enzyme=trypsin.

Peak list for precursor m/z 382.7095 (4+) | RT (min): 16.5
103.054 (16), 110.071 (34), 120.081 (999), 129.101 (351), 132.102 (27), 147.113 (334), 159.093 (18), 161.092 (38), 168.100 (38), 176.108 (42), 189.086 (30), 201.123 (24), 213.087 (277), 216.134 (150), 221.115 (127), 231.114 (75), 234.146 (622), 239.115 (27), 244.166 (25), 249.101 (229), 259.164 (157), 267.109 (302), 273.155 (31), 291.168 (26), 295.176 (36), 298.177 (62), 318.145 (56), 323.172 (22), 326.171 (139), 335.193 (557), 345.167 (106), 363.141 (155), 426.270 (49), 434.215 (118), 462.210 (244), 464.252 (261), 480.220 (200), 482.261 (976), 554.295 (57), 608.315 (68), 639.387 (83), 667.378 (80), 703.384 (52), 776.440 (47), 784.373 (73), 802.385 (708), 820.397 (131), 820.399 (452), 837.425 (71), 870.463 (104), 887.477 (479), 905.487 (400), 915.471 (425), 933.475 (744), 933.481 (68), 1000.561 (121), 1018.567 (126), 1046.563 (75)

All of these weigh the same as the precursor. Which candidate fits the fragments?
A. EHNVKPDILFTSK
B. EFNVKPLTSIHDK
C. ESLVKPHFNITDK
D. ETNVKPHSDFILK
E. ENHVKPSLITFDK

Choice A (EHNVKPDILFTSK).

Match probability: 0.99
Assigned peaks:
120.08 Imm-F
482.26 y4+
802.39 b7-H2O+
234.15 y2+
335.19 y3+
915.47 b8-H2O+
905.49 a8+
129.10 y1-H2O+
147.11 y1+
267.11 b2+
213.09 int(PD)
464.25 y4-H2O+
462.21 b4-H2O+
249.10 b2-H2O+
480.22 b4+
363.14 b3-H2O+
216.13 y2-H2O+
326.17 int(PDI)
820.40 b7+
1018.57 a9+
1046.56 b9+
608.32 b5+
933.48 b8+
298.18 y5++
161.09 int(TS-CO)
168.10 y3++
110.07 Imm-H
189.09 int(TS)
239.12 a2+
159.09 y3-H2O++